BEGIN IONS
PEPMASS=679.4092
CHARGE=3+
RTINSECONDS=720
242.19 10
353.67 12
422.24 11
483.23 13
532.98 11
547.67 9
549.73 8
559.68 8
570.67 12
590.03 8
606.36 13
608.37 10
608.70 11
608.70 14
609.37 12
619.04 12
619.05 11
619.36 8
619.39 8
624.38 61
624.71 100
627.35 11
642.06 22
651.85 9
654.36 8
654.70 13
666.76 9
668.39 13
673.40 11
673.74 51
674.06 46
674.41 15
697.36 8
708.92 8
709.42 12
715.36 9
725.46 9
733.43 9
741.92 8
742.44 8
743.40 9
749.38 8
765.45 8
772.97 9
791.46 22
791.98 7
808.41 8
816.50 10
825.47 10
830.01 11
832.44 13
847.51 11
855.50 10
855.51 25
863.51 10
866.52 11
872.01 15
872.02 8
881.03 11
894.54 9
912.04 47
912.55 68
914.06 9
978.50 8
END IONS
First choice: NVLKVTKAAGTKKQFQKF (confidence 99%)
Chemical formula: C94H158N26O24
Theoretical neutral mass: 2035.1942 Da
Error: +5.7 ppm
Matched intensity: 24%
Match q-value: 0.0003
Neutral mass: 2035.206 Da
Peak labels: y3 +QKF = 422.24; y5 +QF = 697.36; y11^2+ = 627.35; y13^2+ +TK = 741.92; y14^2+ +V = 791.46; y15^3+ +K = 570.67; y16^2+ +L = 912.04; y16^3+ = 608.37; b16^2+ = 872.01; parent-H2O^3+ = 673.40; y16^3+ 13C = 608.70; y16^2+ 13C = 912.55

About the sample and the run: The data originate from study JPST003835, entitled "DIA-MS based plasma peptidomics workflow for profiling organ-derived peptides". organism=Mus musculus. Conditions of this sample: material: muscle; extract: endogenous peptide extract. No protease step here; the peptides were measured undigested. Measured on timsTOF HT.